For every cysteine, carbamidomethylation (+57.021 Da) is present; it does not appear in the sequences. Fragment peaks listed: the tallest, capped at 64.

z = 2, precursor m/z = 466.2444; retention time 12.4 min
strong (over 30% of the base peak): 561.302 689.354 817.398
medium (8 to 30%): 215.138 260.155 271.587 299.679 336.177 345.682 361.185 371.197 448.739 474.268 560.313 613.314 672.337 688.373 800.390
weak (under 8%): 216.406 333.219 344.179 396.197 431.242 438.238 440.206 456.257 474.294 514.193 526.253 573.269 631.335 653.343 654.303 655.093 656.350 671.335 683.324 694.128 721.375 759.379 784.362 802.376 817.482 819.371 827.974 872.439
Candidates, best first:
1. IEQSLQ(deam)GR: 0.95
Mods: deamidation on Q6
Calculated monoisotopic mass: 930.4771 Da
Share of listed intensity explained: 53%
Backbone bonds with an ion: 4 of 7
Protein's organism: Flavobacterium johnsoniae
Measured neutral mass: 930.474 Da
Peak identities:
m/z 215.138: a2
m/z 336.177: y6-H2O^2
m/z 361.185: y3
m/z 371.197: b3
m/z 456.257: y4-H2O
m/z 474.268: y4
m/z 561.302: y5
m/z 672.337: y6-NH3
m/z 683.324: b6-NH3
m/z 689.354: y6
m/z 800.390: y7-H2O

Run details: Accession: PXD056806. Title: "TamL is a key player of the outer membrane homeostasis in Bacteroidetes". Taxonomy: Flavobacterium johnsoniae. The sample: medium: CYE medium. Proteins were cut into peptides with trypsin. Acquisition was done on timsTOF Pro.